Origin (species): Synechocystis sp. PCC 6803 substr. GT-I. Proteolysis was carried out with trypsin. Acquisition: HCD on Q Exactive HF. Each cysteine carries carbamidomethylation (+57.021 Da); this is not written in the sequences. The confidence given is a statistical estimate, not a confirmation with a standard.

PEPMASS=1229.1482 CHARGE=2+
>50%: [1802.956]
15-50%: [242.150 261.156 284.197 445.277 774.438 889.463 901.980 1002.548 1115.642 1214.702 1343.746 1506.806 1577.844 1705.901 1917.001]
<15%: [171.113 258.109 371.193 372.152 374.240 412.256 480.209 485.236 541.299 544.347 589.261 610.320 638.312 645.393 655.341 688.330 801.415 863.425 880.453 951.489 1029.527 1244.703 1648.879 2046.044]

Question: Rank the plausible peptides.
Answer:
  GILQENPGAAYEVILDETVALNK - 99%

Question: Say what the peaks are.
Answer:
261.156 → y2
374.240 → y3
445.277 → y4
544.347 → y5
645.393 → y6
774.438 → y7
889.463 → y8
1002.548 → y9
1115.642 → y10
1214.702 → y11
1343.746 → y12
1506.806 → y13
1577.844 → y14
1648.879 → y15
1705.901 → y16
1802.956 → y17
901.980 → y17²⁺
1917.001 → y18
2046.044 → y19
171.113 → b2
284.197 → b3
412.256 → b4
541.299 → b5
655.341 → b6
880.453 → b9
951.489 → b10
638.312 → b6-NH3
863.425 → b9-NH3
242.150 → LQ internal
258.109 → QE internal
371.193 → LQE internal
372.152 → QEN internal
485.236 → LQEN internal
589.261 → PGAAYE internal